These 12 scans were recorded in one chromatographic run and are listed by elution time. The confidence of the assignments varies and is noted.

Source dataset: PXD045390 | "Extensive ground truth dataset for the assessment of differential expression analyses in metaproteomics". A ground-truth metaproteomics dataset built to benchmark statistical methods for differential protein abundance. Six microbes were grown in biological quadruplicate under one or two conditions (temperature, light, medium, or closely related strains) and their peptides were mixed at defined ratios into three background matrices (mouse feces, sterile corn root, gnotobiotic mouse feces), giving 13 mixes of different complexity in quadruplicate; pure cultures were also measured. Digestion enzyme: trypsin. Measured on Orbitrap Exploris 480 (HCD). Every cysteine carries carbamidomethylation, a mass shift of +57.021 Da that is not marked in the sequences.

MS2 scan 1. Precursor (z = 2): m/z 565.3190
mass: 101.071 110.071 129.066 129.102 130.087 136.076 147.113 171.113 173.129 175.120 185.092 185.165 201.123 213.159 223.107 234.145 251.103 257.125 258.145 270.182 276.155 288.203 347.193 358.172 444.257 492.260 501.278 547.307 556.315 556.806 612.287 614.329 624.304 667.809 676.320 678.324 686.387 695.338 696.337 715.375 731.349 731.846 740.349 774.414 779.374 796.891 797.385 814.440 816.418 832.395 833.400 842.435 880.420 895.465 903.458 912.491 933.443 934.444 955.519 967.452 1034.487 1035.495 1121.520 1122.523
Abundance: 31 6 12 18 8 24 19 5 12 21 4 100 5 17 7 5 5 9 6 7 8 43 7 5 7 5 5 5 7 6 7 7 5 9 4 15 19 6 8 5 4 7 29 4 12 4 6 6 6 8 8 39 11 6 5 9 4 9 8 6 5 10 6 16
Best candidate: unknown
Seems to contain ions of: VIGAQTSTTHANYAEK (3+, m/z 564.28): 147.11 y1 | 213.16 b2 | 270.18 b3 | 276.16 y2 | 347.19 y3 | 695.34 y6 | 832.40 y7 | 933.44 y8 | 1034.49 y9 | 1121.52 y10

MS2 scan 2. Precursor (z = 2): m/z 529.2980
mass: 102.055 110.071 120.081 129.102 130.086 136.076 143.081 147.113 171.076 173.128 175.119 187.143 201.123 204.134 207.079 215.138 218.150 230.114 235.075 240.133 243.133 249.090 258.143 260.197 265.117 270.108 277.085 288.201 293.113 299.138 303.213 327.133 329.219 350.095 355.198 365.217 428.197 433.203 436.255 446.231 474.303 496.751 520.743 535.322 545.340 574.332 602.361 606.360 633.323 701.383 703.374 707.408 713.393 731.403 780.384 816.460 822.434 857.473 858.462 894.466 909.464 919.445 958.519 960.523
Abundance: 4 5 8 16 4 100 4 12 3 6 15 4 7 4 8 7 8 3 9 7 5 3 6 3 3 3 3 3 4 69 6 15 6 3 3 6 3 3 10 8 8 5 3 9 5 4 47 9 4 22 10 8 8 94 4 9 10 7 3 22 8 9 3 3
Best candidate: VTGVPTLNEK
Certainty: 80%
Other candidates: something unlisted - 20%
Assigned peaks: 102.06 imm. E | 129.10 y1-H2O | 130.09 y1-NH3 | 147.11 y1 | 173.13 a2 | 201.12 b2 | 240.13 b3-H2O | 258.14 b3 | 436.26 b5-H2O | 701.38 y6 | 857.47 y8 | 958.52 y9
Looks chimeric with: YYEGASVIR (2+, m/z 529.27): 175.12 y1 | 288.20 y2 | 327.13 b2 | 474.30 y4 | 545.34 y5 | 602.36 y6 | 731.40 y7 | 894.47 y8

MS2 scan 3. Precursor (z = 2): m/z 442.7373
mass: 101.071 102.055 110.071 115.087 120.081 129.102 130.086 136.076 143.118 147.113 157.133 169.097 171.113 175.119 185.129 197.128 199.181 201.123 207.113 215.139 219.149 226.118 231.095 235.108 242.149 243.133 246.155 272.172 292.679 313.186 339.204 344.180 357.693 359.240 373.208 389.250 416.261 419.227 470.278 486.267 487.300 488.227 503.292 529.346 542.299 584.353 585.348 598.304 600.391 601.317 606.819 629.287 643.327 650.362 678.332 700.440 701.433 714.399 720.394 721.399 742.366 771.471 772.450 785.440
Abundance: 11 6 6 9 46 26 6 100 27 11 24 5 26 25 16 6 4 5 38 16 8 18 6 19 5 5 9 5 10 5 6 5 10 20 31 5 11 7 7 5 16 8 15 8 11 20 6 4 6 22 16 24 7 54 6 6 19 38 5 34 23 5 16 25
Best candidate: YAFNTLR
Certainty: 90%
Precursor mass error: +5.5 ppm | Bond coverage: 5 of 6 | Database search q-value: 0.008
Assigned peaks: 120.08 imm. F | 136.08 imm. Y | 175.12 y1 | 207.11 a2 | 235.11 b2 | 389.25 y3 | 486.27 y4-NH3 | 503.29 y4 | 650.36 y5 | 721.40 y6
Looks chimeric with: LEDRDLPQLAR (3+, m/z 442.58): 243.13 b2 | 246.16 y2 | 359.24 y3 | 487.30 y4 | 584.35 y5 | 629.29 b5

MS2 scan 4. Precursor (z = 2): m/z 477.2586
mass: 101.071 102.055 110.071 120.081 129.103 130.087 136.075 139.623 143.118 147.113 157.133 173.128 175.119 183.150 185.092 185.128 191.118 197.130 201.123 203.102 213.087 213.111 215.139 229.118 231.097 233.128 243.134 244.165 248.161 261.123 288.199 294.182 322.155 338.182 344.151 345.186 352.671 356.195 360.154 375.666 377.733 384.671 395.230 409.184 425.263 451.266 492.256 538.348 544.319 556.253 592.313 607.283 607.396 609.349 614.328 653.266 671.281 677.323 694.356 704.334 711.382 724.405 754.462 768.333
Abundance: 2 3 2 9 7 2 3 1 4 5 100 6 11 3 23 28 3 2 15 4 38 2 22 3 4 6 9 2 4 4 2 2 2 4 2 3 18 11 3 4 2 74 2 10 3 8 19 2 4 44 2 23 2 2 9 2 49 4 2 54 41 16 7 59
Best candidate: LEPYLYR
Certainty: 80%
Other candidates: something unlisted - 20%
Assigned peaks: 102.06 imm. E | 136.08 imm. Y | 175.12 y1 | 215.14 a2 | 243.13 b2 | 338.18 y2 | 356.20 y5^2+ | 451.27 y3 | 614.33 y4 | 694.36 y5-NH3 | 711.38 y5
Looks chimeric with: ALPDFSM(ox)R (2+, m/z 476.73): 185.13 b2 | 322.16 y2 | 409.18 y3 | 556.25 y4 | 671.28 y5 | 768.33 y6

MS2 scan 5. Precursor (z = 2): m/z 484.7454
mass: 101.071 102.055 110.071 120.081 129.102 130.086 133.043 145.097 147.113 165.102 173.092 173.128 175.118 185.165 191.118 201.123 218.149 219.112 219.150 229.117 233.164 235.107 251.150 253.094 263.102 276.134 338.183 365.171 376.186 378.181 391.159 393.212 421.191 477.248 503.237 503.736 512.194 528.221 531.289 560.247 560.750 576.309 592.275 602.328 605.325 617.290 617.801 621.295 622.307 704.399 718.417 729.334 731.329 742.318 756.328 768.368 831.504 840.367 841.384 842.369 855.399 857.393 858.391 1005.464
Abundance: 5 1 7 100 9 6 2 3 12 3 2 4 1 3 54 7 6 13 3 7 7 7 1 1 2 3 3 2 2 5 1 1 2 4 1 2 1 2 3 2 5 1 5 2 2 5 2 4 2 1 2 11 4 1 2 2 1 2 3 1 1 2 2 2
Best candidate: no peptide assigned
Seems to contain ions of: AFIDFQHDVCAK (3+, m/z 484.23): 147.11 y1 | 218.15 y2 | 219.11 b2 | 378.18 y3 | 477.25 y4 | 592.28 y5 | 729.33 y6 | 857.39 y7

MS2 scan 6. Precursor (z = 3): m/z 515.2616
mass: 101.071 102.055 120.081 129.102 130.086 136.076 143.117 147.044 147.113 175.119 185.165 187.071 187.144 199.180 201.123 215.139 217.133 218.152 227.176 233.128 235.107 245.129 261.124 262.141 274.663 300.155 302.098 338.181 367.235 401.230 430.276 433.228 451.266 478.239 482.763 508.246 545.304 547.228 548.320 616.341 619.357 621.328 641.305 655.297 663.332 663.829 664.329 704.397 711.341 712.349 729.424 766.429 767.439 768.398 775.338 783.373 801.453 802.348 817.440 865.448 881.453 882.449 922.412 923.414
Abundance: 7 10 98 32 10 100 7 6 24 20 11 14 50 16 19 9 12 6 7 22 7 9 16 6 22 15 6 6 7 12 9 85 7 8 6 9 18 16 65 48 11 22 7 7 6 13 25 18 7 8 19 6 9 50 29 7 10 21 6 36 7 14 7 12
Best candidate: not identified
Seems to contain ions of: EGLIADIAAR (2+, m/z 514.79): 175.12 y1 | 187.07 b2 | 300.16 b3 | 430.28 y4 | 545.30 y5 | 616.34 y6 | 729.42 y7

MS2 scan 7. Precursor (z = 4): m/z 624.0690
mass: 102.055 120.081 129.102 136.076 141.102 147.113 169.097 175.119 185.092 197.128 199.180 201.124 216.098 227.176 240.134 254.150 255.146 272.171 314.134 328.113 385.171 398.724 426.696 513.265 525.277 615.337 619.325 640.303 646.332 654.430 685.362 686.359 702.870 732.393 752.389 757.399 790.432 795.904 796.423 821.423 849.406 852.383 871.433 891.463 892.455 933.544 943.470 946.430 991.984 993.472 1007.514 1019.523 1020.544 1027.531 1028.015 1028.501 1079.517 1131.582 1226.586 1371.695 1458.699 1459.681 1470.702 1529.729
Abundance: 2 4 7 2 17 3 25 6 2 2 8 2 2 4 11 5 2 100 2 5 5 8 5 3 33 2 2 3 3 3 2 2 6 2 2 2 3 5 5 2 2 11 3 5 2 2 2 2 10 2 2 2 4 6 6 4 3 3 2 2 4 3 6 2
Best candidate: APAPSEAKPFFGGLPDDPGVRDPR
Certainty: 85%
Other candidates: something unlisted - 15%
Precursor mass error: +0.8 ppm | Bond coverage: 6 of 23 | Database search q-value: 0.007
Assigned peaks: 102.06 imm. E | 120.08 imm. F | 141.10 a2 | 169.10 b2 | 175.12 y1 | 185.09 int. PS | 240.13 b3 | 254.15 int. PGV | 255.15 y2-NH3 | 272.17 y2 | 314.13 int. PSE | 328.11 int. PDD | 385.17 int. APSE | 398.72 y7^2+ | 513.27 int. PSEAK | 525.28 int. PGVRD | 619.33 int. PFFGGL | 752.39 b8 | 849.41 b17^2+ | 871.43 y16^2+

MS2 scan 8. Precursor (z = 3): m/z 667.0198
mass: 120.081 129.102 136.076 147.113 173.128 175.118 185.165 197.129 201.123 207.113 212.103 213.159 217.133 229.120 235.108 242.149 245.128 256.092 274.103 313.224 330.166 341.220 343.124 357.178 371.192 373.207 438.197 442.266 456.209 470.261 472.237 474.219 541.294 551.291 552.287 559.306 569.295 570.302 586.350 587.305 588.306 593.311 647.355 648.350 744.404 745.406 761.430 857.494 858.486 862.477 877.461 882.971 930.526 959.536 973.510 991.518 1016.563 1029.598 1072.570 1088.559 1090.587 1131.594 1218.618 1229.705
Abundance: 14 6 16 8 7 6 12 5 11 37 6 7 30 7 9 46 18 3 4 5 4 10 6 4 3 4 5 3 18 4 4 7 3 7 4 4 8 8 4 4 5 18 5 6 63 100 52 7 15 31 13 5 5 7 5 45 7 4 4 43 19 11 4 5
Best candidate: unassigned
Seems to contain ions of: GAIVETPLTFQR (2+, m/z 666.37): 175.12 y1 | 242.15 b3 | 341.22 b4 | 470.26 b5 | 551.29 y4 | 761.43 y6 | 862.48 y7 | 991.52 y8 | 1090.59 y9

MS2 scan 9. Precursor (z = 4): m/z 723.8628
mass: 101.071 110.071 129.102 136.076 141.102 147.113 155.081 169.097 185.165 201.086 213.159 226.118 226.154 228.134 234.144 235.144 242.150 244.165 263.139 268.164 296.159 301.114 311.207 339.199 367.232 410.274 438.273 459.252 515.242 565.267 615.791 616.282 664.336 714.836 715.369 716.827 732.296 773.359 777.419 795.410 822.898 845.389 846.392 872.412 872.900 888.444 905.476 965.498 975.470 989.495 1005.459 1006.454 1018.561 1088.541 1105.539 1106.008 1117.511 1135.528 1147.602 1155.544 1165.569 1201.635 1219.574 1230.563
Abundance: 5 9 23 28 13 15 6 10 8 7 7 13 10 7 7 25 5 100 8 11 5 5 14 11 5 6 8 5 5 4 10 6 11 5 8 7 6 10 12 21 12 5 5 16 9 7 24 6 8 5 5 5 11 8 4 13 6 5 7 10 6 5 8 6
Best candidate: unidentified

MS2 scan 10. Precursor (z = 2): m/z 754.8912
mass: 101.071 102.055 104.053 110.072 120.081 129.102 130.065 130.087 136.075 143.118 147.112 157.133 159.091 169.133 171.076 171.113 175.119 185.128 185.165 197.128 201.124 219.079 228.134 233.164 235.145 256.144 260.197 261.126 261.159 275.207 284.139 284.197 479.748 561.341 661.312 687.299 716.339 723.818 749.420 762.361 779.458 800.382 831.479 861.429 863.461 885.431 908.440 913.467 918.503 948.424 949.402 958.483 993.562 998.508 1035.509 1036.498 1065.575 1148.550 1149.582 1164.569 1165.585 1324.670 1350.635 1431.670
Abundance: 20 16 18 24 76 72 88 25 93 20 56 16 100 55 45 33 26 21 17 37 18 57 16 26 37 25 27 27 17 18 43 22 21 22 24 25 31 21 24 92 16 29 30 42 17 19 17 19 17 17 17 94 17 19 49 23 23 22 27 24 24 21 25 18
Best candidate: none found

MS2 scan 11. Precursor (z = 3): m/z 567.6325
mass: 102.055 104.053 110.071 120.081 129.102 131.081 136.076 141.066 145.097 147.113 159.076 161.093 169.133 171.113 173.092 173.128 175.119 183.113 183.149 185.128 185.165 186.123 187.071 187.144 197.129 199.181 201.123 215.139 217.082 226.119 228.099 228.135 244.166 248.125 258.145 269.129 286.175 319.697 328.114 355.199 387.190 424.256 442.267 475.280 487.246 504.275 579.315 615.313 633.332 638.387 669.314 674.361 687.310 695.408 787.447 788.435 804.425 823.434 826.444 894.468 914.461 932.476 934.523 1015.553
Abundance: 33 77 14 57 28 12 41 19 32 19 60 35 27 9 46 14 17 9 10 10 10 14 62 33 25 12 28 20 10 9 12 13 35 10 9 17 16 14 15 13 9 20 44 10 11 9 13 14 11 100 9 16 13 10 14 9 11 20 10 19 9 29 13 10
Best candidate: APYTLSLGEMPVPTPK
Certainty: 85%
Other candidates: something unlisted - 15%
Precursor mass error: -5.8 ppm | Bond coverage: 6 of 15 | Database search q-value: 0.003
Assigned peaks: 102.06 imm. E | 104.05 imm. M | 129.10 y1-H2O | 136.08 imm. Y | 147.11 y1 | 244.17 y2 | 258.15 int. SLG | 319.70 y6^2+ | 387.19 int. SLGE | 424.26 y4-H2O | 442.27 y4 | 615.31 b6-H2O | 633.33 b6 | 638.39 y6 | 914.46 b9-H2O | 932.48 b9

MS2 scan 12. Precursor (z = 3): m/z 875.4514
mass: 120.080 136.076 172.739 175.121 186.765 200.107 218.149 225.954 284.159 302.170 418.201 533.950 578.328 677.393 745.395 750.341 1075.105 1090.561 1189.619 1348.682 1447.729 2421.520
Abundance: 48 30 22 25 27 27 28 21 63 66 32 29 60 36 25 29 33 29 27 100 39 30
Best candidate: not identified